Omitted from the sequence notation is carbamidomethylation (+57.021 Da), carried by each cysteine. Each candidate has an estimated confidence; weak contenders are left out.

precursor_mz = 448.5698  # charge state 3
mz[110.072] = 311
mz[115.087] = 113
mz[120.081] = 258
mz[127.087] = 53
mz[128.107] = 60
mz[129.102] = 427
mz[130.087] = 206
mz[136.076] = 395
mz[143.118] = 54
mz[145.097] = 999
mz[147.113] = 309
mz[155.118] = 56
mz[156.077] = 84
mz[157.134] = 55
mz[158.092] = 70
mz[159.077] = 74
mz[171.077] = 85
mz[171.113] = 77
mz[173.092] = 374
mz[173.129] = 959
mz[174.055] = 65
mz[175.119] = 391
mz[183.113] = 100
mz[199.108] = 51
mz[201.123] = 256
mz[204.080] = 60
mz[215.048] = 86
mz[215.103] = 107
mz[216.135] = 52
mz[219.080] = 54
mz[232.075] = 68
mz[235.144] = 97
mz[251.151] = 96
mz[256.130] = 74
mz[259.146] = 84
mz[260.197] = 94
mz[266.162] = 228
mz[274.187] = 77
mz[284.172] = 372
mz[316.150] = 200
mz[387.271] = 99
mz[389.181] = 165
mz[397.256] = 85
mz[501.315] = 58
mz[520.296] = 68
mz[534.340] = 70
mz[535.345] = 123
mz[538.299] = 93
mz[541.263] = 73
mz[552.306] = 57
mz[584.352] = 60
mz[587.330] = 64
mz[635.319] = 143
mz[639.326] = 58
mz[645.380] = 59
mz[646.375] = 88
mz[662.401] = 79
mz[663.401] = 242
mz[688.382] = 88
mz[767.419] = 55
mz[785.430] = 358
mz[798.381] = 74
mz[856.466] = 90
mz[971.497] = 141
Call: TATVDAPTW[Trp->Kynurenin]IHK
Assignment confidence: 90%
Molecular formula: C60H94N16O19 | Explained intensity: 46% | Bonds covered: 9 of 11 | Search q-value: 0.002
Matched peaks:
* 110.072 = immonium H
* 129.102 = y1-H2O
* 130.087 = y1-NH3
* 145.097 = a2
* 147.113 = y1
* 173.092 = b2
* 256.130 = b3-H2O
* 266.162 = y2-H2O
* 284.172 = y2
* 316.150 = internal TVD
* 389.181 = internal PTW[Trp->Kynurenin]
* 397.256 = y3
* 541.263 = b6-H2O
* 587.330 = y4
* 639.326 = internal PTW[Trp->Kynurenin]IH
* 688.382 = y5
* 767.419 = y6-H2O
* 785.430 = y6
* 856.466 = y7
* 971.497 = y8

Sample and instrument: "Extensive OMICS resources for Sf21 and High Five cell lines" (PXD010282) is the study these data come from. The study covers Spodoptera frugiperda and Trichoplusia ni. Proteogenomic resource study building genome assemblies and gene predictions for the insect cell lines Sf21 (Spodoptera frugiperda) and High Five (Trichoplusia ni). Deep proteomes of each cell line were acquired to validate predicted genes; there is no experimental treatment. Sample conditions: strain: Sf21; material: cells; extract: tryptic peptides, high pH reversed-phase prefractionated; method: MaxQuant Andromeda peak list, HCD FTMS. Digestion enzyme: trypsin. Fragment m/z values are singly charged equivalents where a charge could be assigned, and as recorded otherwise.